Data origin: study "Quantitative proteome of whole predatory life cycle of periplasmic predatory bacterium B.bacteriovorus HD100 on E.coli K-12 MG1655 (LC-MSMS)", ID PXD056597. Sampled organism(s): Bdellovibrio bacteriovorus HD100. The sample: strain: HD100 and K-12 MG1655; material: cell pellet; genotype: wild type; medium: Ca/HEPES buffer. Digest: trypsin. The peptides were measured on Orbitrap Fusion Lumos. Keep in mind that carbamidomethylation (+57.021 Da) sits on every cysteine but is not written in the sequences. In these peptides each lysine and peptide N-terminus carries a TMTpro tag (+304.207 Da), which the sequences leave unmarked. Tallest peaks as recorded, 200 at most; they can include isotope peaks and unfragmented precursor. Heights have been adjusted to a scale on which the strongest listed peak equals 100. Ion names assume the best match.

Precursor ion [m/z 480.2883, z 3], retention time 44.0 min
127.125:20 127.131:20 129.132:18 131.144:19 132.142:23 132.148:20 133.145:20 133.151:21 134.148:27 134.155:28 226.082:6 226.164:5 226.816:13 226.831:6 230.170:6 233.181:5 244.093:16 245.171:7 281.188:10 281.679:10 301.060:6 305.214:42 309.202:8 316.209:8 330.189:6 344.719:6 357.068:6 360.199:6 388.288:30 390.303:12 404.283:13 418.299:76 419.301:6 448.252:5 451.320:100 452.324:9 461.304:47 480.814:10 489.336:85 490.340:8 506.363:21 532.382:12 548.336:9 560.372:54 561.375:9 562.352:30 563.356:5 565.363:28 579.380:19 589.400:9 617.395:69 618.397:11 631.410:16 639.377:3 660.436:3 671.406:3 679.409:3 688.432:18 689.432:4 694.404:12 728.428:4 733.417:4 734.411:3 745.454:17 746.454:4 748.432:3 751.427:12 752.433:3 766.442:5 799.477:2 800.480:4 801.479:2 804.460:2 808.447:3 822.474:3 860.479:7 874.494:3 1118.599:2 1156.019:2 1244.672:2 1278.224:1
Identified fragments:
451.32	y1 +K
226.16	y1^2+
579.38	y2 +Q
694.40	y3 +D
751.43	y4 +G
418.30	b1 +L
489.34	b2 +A
617.40	b3 +Q
688.43	b4 +A
745.45	b5 +G
860.48	b6 +D
562.35	y2-NH3
281.68	y2-NH3^2+
733.42	y4-H2O
804.46	y5-H2O
671.41	b4-NH3
728.43	b5-NH3
390.30	a1
589.40	a3
660.44	a4
244.09	int. DQ
305.21	cleaved tag
127.13	reporter
127.13	reporter
129.13	reporter
131.14	reporter
132.14	reporter
132.15	reporter
133.15	reporter
133.15	reporter
134.15	reporter
134.16	reporter
419.30	b1 isotope
452.32	y1 isotope
490.34	b2 isotope
563.36	y2-NH3 isotope
618.40	b3 isotope
689.43	b4 isotope
746.45	b5 isotope
752.43	y4 isotope
Sequences that fit:
- LAQAGDQK | 99%
Modifications: only the fixed ones; Theoretical neutral mass: 1437.8437 Da; Explained intensity: 68%; Protein: Putative disulphide-isomerase (Bd1341, Q6MNB8); Protein positions: 259-266; Protein's organism: Bdellovibrio bacteriovorus; Precursor neutral mass: 1437.843 Da; Order taken from the database: none